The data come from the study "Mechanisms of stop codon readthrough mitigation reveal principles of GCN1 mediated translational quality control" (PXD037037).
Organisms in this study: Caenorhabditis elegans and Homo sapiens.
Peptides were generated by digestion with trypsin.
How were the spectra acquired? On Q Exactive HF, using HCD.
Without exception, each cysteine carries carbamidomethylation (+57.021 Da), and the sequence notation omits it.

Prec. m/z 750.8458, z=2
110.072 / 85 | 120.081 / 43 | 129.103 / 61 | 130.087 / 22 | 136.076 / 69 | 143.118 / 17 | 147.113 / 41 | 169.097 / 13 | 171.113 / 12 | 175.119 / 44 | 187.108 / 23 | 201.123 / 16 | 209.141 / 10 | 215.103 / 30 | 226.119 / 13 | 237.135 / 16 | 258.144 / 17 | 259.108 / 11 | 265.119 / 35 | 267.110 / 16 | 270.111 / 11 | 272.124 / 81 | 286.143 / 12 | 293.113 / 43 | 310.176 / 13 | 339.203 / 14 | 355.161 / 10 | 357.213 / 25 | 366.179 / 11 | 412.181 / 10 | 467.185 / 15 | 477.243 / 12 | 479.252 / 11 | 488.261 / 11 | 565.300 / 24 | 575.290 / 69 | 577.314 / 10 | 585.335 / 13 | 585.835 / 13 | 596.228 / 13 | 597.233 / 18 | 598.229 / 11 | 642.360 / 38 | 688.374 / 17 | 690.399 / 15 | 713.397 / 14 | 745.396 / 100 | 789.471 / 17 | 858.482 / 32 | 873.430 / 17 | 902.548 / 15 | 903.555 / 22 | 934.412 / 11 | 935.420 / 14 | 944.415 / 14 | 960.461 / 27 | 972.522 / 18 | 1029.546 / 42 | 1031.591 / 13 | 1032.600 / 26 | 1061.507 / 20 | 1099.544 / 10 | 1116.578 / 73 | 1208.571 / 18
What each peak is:
175.119 → y1
642.360 → y5
713.397 → y6
873.430 → y7
960.461 → y8
1061.507 → y9
1208.571 → y10
293.113 → b2
265.119 → a2
120.081 → Imm-F
136.076 → Imm-Y
Top candidate: YEFTSCAPEIQR, very high
Elemental formula: C65H97N17O22S
Precursor mass error: +3.7 ppm
Backbone bonds with an ion: 7 of 11
Protein's organism: Caenorhabditis elegans
Measured neutral mass: 1499.677 Da
Order taken from the database: Y1-E2, P8-Q11